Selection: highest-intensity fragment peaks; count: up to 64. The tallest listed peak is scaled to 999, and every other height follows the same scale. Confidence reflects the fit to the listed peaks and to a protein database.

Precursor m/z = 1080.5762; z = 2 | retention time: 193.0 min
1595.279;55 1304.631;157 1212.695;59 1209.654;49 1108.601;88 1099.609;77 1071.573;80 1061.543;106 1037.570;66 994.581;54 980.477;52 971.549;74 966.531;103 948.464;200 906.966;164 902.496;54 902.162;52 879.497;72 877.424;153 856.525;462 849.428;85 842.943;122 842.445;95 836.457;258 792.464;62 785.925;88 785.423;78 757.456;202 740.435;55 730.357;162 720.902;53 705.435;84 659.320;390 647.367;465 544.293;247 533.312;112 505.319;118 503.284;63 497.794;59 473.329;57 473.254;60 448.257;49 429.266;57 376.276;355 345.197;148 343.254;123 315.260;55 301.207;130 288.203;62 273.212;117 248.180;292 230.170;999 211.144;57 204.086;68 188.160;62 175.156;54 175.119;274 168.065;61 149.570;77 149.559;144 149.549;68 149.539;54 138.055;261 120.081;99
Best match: (tmt)-AQDDAFALQDVPLSSVVR [confident, 99%]
Calculated monoisotopic mass: 2159.1425 Da; Bonds covered: 12 of 17; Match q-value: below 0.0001; Stretches of unproven order: P12-V17
Ions assigned:
  120.081 Imm-F
  175.119 y1
  230.170 intact tag
  273.212 a1
  301.207 b1
  429.266 b2
  544.293 b3
  659.320 b4
  730.357 b5
  740.435 y7-NH3
  757.456 y7
  849.428 a6
  856.525 y8
  877.424 b6
  948.464 b7
  971.549 y9
  1061.543 b8
  1071.573 p-H2O²⁺
  1099.609 y10
  1212.695 y11
  1304.631 b10

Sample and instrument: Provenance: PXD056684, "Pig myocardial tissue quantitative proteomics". Sampled organism(s): Sus scrofa domesticus. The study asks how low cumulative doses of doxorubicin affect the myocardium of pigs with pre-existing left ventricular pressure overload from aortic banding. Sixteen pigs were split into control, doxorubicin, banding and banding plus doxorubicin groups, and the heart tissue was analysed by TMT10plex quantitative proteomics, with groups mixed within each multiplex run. Recorded for this sample: strain: Large White; material: myocardial tissue. The peptides come from proteins digested with trypsin. These are HCD spectra acquired on Orbitrap Fusion.